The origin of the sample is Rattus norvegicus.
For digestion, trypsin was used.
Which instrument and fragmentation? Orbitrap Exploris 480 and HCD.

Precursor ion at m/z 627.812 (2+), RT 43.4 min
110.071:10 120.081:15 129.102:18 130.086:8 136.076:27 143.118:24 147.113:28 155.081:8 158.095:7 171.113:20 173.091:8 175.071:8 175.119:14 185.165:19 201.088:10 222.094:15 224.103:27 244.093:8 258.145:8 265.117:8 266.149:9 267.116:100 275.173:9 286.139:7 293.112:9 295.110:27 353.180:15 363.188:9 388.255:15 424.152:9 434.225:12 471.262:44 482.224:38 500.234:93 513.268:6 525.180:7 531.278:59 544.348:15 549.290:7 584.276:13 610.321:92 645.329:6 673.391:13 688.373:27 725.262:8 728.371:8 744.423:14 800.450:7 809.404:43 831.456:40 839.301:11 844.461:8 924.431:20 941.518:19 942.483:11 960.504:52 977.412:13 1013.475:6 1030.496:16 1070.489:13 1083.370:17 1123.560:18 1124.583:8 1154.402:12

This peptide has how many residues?
Length: 11 residues.

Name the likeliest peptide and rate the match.
- MYESAEGVIQK (confidence 90%)

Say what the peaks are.
a2 = 267.12; y9 = 960.50; y8 = 831.46; y1 = 147.11; immonium Y = 136.08; b2 = 295.11; y10 = 1123.56; y1-H2O = 129.10; y3 = 388.26; y5 = 544.35; y7 = 744.42; y6 = 673.39; y9-H2O = 942.48; y2 = 275.17; b3 = 424.15; y1-NH3 = 130.09; y2-NH3 = 258.15; internal-EGV = 286.14

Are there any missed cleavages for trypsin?
Zero missed sites.

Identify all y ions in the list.
y1, y2, y3, y5, y6, y7, y8, y9 and y10.

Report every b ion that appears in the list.
b2 and b3.

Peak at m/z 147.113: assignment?
m/z 147.113: y1, the last residue (K), charge 1+.